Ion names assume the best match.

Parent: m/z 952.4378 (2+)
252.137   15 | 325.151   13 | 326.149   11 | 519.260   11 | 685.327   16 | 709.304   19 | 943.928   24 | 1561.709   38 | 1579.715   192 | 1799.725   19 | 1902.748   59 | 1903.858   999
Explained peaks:
y6	685.327
y15	1579.715
b3 +(pyro)-ENV	325.151
b5 +PP	519.260
y15-H2O	1561.709
precursor-NH3++	943.928
precursor	1903.858
Hits:
#1 (pyro)-ENVPPGPEAC(cam)SVHQEGSK | speculative, 35%
Precursor neutral mass: 1902.861 Da

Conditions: The sample is from Mus musculus. Protease for the digest: trypsin. Acquisition details: instrument Q Exactive HF, fragmentation CID.